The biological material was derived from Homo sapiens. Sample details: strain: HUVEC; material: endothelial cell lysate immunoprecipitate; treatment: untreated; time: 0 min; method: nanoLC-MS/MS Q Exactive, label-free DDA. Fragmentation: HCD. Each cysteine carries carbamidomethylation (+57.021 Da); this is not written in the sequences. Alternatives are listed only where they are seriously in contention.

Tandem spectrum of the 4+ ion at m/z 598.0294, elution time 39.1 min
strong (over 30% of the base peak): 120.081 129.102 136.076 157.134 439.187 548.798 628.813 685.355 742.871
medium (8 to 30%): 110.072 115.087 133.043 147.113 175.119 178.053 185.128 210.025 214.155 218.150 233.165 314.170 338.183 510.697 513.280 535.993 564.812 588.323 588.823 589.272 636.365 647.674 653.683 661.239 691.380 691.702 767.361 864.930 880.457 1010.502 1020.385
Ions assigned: {"y10++": 628.813, "imm Y": 136.076, "y12++": 742.871, "y9++": 548.798, "imm F": 120.081, "y11++": 685.355, "y8++": 513.280, "b5+": 661.239, "b8+": 1020.385, "y1+": 175.119, "y14++": 864.930, "imm C(cam)": 133.043, "imm H": 110.072, "y2+": 338.183, "b8++": 510.697}
Top hit: YDMHNPFDICAASYRPIYR
Match confidence: good
Competing matches: none found
PTMs: only the fixed ones | Molecular formula: C107H153N29O30S2 | Share of listed intensity explained: 56% | From protein: Coatomer subunit alpha (COPA, P53621) | Precursor neutral mass: 2388.088 Da | Order not shown by the fragments: Y1-N5, P6-F7, A12-I17